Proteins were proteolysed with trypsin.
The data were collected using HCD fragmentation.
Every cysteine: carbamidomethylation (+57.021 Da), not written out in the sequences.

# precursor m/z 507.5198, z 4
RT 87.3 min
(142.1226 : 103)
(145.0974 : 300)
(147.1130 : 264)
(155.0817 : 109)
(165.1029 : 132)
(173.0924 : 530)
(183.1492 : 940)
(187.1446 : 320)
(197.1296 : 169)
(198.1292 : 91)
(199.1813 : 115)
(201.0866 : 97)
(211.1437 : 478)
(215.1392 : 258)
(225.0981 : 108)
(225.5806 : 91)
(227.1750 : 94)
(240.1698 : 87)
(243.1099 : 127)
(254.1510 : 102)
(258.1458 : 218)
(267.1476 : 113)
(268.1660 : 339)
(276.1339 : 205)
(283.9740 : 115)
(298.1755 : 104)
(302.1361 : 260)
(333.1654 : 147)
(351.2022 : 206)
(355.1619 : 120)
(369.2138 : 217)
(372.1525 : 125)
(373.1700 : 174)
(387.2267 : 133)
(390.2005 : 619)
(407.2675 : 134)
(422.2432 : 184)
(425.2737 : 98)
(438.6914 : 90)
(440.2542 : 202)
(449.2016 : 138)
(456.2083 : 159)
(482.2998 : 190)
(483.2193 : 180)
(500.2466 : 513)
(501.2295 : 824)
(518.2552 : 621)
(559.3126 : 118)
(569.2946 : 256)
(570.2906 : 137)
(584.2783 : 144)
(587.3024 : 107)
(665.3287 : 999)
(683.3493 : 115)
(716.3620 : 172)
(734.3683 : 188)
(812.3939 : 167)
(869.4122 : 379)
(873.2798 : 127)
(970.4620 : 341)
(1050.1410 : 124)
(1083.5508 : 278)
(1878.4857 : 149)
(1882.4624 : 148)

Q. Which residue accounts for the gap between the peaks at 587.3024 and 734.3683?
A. The observed gap, 147.0659, agrees with the residue mass of phenylalanine (F), 147.0684.

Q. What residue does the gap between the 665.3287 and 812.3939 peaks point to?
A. The gap equals 147.0652 and corresponds to phenylalanine (F), which has a residue mass of 147.0684.

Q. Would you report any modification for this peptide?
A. None.

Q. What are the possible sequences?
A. {"ATITAEFPILTGFFQNEK": "99%"}

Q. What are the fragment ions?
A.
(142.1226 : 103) unassigned
(145.0974 : 300) a2
(147.1130 : 264) y1
(155.0817 : 109) b2-H2O
(165.1029 : 132) unassigned
(173.0924 : 530) b2
(183.1492 : 940) int PI-CO
(187.1446 : 320) int TI-CO
(197.1296 : 169) int TI-H2O
(198.1292 : 91) unassigned
(199.1813 : 115) int IL-CO
(201.0866 : 97) int AE
(211.1437 : 478) int PI
(215.1392 : 258) int TI
(225.0981 : 108) unassigned
(225.5806 : 91) unassigned
(227.1750 : 94) int IL
(240.1698 : 87) unassigned
(243.1099 : 127) int QN
(254.1510 : 102) unassigned
(258.1458 : 218) y2-H2O
(267.1476 : 113) unassigned
(268.1660 : 339) b3-H2O
(276.1339 : 205) int FQ
(283.9740 : 115) unassigned
(298.1755 : 104) unassigned
(302.1361 : 260) int TAE
(333.1654 : 147) y5++
(351.2022 : 206) unassigned
(355.1619 : 120) unassigned
(369.2138 : 217) b4-H2O
(372.1525 : 125) int QNE
(373.1700 : 174) y3-NH3
(387.2267 : 133) b4
(390.2005 : 619) y3
(407.2675 : 134) unassigned
(422.2432 : 184) unassigned
(425.2737 : 98) int PILT
(438.6914 : 90) unassigned
(440.2542 : 202) b5-H2O
(449.2016 : 138) int TAEF
(456.2083 : 159) unassigned
(482.2998 : 190) int PILTG
(483.2193 : 180) unassigned
(500.2466 : 513) y4-H2O
(501.2295 : 824) y4-NH3
(518.2552 : 621) y4
(559.3126 : 118) a6
(569.2946 : 256) b6-H2O
(570.2906 : 137) unassigned
(584.2783 : 144) unassigned
(587.3024 : 107) b6
(665.3287 : 999) y5
(683.3493 : 115) unassigned
(716.3620 : 172) b7-H2O
(734.3683 : 188) b7
(812.3939 : 167) y6
(869.4122 : 379) y7
(873.2798 : 127) unassigned
(970.4620 : 341) y8
(1050.1410 : 124) unassigned
(1083.5508 : 278) y9
(1878.4857 : 149) unassigned
(1882.4624 : 148) unassigned

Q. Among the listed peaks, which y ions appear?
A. y1, y3, y4, y5, y6, y7, y8 and y9.

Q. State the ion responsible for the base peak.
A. Assignment for m/z 665.3287: y5, i.e. the last 5 residues (FQNEK), charge 1+.

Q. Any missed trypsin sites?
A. There are none.